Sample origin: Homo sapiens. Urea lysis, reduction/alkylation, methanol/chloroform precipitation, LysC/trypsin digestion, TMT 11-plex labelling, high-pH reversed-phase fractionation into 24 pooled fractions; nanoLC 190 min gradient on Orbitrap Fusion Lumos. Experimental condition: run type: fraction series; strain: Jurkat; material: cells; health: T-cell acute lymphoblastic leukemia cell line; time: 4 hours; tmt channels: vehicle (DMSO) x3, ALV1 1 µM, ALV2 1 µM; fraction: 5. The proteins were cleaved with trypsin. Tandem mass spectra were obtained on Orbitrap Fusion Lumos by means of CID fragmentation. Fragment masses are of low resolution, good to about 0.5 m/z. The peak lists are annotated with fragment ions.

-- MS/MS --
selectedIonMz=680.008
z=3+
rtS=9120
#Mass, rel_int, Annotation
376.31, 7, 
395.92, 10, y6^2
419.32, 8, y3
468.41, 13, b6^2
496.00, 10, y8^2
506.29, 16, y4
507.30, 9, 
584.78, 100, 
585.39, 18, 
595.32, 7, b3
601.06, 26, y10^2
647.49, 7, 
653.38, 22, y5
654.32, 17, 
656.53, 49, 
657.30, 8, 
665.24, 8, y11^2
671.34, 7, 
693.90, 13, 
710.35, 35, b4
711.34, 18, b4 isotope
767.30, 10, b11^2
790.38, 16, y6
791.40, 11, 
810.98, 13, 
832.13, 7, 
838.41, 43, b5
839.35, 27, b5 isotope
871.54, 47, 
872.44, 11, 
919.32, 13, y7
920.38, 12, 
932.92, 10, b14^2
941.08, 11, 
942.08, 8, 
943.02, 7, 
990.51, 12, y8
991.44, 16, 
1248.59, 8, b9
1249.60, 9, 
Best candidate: [+229.1629]-SFMDQPLAEHFSPFR
ID confidence: 0.99
Bond coverage: 11 of 14; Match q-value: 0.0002; Observed mass: 2037.002 Da